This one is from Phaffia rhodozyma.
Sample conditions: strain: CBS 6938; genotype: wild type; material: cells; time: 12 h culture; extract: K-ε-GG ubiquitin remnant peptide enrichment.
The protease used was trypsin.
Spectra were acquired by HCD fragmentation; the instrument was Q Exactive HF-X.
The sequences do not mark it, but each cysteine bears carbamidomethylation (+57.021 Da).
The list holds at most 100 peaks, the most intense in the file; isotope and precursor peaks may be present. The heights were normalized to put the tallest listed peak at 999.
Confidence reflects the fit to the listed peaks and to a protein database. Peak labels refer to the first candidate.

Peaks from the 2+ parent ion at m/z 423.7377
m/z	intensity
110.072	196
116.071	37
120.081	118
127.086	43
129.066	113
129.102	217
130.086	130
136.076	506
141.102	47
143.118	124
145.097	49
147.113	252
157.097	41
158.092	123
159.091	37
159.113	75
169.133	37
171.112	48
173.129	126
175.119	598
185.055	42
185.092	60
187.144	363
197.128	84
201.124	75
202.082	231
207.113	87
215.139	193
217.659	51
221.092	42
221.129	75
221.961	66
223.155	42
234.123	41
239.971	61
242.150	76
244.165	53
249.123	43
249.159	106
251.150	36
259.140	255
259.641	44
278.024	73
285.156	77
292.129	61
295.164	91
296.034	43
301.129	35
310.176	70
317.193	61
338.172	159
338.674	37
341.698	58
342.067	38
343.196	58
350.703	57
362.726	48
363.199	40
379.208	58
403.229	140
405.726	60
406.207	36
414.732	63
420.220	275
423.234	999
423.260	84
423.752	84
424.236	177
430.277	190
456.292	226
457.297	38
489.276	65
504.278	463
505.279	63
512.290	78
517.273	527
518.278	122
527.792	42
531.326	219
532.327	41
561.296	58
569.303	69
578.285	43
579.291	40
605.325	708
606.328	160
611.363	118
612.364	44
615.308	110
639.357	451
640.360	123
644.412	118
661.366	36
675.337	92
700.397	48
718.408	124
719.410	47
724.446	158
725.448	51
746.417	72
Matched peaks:
y1 +R	175.119
y3 +ID	403.229
y4 +T	504.278
y5 +T	605.325
y6 +L	718.408
b2 +GA	129.066
b3 +L	242.150
b4 +T	343.196
y1-NH3	158.092
y6-H2O	700.397
y6-H2O(2+)	350.703
prec-H2O(2+)	414.732
y4 iso1	505.279
y5 iso1	606.328
y6 iso1	719.410
Top hit: GALTTIDR, probability 99%
Elemental formula: C35H63N11O13; Precursor mass error: +0.2 ppm; Matched intensity: 22%; Backbone bonds with an ion: 5 of 7; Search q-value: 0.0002; Source protein: Delta 12 fatty acid desaturase (A0A0F7STI1); Protein positions: 330-337; Observed mass: 845.461 Da